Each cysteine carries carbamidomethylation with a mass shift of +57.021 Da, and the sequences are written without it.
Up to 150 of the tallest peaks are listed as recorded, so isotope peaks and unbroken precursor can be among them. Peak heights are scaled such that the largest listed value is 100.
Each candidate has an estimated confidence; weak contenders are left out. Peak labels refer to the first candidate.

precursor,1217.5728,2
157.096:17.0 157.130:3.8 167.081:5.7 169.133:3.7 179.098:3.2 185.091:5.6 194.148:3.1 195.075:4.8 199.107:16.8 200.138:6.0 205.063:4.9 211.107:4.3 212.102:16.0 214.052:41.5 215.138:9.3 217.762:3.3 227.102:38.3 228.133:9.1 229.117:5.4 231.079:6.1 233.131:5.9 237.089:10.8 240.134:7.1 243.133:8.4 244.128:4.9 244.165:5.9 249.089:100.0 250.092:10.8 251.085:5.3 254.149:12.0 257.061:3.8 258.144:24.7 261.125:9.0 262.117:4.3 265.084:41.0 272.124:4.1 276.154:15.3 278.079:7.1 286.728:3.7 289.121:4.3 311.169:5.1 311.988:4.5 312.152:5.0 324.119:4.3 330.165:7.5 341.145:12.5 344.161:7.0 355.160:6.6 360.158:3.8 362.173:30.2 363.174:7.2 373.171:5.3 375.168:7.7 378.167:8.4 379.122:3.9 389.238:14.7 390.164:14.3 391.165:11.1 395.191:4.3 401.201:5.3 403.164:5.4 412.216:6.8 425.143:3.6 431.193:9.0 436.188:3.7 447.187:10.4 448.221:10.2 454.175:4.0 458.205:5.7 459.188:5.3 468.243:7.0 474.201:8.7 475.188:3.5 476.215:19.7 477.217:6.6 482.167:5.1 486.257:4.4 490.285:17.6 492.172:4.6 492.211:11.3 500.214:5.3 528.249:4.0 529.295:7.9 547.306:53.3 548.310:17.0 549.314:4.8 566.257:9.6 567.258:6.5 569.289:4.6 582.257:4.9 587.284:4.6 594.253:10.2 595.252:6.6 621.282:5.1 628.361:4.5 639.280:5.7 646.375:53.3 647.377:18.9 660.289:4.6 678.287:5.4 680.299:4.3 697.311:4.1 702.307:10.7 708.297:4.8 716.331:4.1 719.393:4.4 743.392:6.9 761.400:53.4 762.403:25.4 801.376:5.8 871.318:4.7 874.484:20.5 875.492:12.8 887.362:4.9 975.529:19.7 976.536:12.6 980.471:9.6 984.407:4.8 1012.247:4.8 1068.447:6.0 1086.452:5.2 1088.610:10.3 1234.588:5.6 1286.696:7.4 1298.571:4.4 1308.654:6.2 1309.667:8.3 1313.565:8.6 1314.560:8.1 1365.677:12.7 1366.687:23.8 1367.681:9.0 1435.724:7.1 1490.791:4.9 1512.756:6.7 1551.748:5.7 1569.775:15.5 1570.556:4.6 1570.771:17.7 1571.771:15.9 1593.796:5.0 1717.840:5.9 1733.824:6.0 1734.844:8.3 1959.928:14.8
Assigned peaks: int(VG) = 157.096 | b2-CH4SO = 185.091 | int(PE-CO) = 199.107 | int(IN-CO) = 200.138 | int(NP) = 212.102 | int(LT) = 215.138 | int(PE) = 227.102 | int(IN) = 228.133 | int(ID) = 229.117 | b2-H2O = 231.079 | int(M(ox)I-CO) = 233.131 | int(LE) = 243.133 | b2 = 249.089 | b2 M+1 = 250.092 | y2-H2O = 258.144 | int(M(ox)I) = 261.125 | int(GFG) = 262.117 | int(DVG) = 272.124 | y2 = 276.154 | int(GGM(diox)) = 278.079 | int(TID-H2O) = 312.152 | int(TID) = 330.165 | int(NPE) = 341.145 | b3-H2O = 344.161 | int(M(diox)LT-H2O) = 360.158 | b3 = 362.173 | b3 M+1 = 363.174 | int(DVGT) = 373.171 | int(M(ox)IN) = 375.168 | int(M(diox)LT) = 378.167 | y3 = 389.238 | int(PEY) = 390.164 | int(GGM(diox)L) = 391.165 | int(GTLE) = 401.201 | b4-CH4SO = 412.216 | int(PEYG) = 447.187 | a4 = 448.221 | b4-H2O = 458.205 | b4-NH3 = 459.188 | b4 = 476.215 | b4 M+1 = 477.217 | y4 = 490.285 | y5-H2O = 529.295 | y5 = 547.306 | y5 M+1 = 548.310 | y5 M+2 = 549.314 | int(PEYGF) = 594.253 | int(PEYGF) M+1 = 595.252 | y6-H2O = 628.361 | y6 = 646.375 | y6 M+1 = 647.377 | b6 = 702.307 | y7-H2O = 743.392 | y7 = 761.400 | y7 M+1 = 762.403 | b7-CH4SO = 801.376 | y8 = 874.484 | y8 M+1 = 875.492 | y9 = 975.529 | y9 M+1 = 976.536 | y10 = 1088.610 | y12 = 1308.654 | y12 M+1 = 1309.667 | y13 = 1365.677 | y14 = 1512.756 | y15 = 1569.775 | y15 M+1 = 1570.771 | y15 M+2 = 1571.771
Candidate: TM(ox)INPEYGFGGM(diox)LTIDVGTLEK, 90%
PTMs: oxidation on M2 and dioxidation on M12
Bond coverage: 17 of 21
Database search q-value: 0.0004
Protein: Cystathionine gamma-synthase (Fjoh_2131, A5FI08)
Location: 299-320
Protein's organism: Flavobacterium johnsoniae
Neutral mass: 2433.131 Da
Order not fixed by the main ion series: T1-M2, P5-E6, G11-M12, E21-K22

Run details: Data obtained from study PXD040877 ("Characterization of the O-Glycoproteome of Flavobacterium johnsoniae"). The sample analysed here came from Flavobacterium johnsoniae UW101. Sample details: strain: UW101; material: soluble fraction; extract: SDS-PAGE gel bands, trypsin digest. The peptides result from digestion with trypsin. The mass spectrometer used for acquisition was Orbitrap Fusion Lumos.